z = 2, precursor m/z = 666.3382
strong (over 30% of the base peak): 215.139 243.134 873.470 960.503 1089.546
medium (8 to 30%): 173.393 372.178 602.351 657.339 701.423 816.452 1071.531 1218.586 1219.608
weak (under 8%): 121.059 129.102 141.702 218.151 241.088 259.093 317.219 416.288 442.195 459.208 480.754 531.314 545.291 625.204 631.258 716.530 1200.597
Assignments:
218.151	y_2
317.219	y_3
416.288	y_4
531.314	y_5
602.351	y_6
701.423	y_7
816.452	y_8
873.470	y_9
960.503	y_10
480.754	y_10²⁺
1089.546	y_11
1218.586	y_12
243.134	b_2
372.178	b_3
459.208	b_4
631.258	b_6
129.102	y_1-H2O
1071.531	y_11-H2O
215.139	a_2
657.339	prec-H2O²⁺
259.093	int(EE)
Proposed peptides:
* IEESGDVADVVAK, near certain, 99%
Mods: none | Molecular formula: C56H94N14O23 | Precursor mass error: +0.2 ppm | Cleavages seen: 11 of 12 | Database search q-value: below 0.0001 | Source protein: Arginine--tRNA ligase (argS, A0A0D8FYN6) | Species: Ferrimicrobium acidiphilum | Observed mass: 1330.662 Da | Order not fixed by the main ion series: A12-K13

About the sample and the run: The sample derives from Ferrimicrobium acidiphilum DSM 19497. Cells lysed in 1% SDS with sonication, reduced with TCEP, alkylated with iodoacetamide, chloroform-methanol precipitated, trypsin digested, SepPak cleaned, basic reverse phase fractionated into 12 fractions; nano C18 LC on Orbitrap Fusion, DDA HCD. Sample conditions: run type: fraction series; strain: DSM 19497; material: cells; fraction: basic reverse phase fraction 02. The protease used was trypsin. Instrument: Orbitrap Fusion, HCD.